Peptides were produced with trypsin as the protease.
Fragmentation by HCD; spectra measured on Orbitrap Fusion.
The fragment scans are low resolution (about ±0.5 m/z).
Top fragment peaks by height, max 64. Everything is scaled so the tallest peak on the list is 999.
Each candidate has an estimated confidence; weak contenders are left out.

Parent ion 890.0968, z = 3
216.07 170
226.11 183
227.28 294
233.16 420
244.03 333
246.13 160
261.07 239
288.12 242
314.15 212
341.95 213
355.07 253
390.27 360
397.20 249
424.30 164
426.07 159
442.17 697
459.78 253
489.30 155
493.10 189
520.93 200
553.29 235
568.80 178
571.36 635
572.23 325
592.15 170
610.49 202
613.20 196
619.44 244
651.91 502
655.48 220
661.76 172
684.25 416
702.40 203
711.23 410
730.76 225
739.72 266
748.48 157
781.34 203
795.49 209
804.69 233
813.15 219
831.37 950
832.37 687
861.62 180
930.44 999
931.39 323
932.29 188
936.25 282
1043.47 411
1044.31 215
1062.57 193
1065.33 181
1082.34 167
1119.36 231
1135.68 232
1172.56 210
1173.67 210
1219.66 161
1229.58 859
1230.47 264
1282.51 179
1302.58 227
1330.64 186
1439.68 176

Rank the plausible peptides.
M(ox)LEMANTEAETTTGEIVFIEPTPK
Conf.: 98%
Other possibilities: none

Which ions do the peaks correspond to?
930.44 y8+; 831.37 y7+; 1229.58 y11+; 442.17 y4+; 571.36 y5+; 233.16 a2+; 684.25 y6+; 1043.47 y9+; 711.23 b13-H2O++; 390.27 b3+; 244.03 y2+; 936.25 b8+; 739.72 b14-H2O++; 1230.47 y11+ isotope; 261.07 b2+; 553.29 y5-H2O+; 1119.36 b10-NH3+; 813.15 b15++; 1044.31 y9+ isotope; 1172.56 y10+; 493.10 a4+; 1330.64 y12+; 226.11 y2-H2O+; 568.80 b10++; 592.15 b5+

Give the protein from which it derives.
Uncharacterized protein (HMPREF0389_00486, D6GSC9), residues 17 to 40.

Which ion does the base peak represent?
Ion y8+ is the peak at m/z 930.44: the last 8 residues (VFIEPTPK), charge 1+.

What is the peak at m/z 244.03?
mz=244.03; ion=y2+; description=the last 2 residues (PK), charge 1+

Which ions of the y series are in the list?
y2, y4, y5, y6, y7, y8, y9, y10, y11 and y12.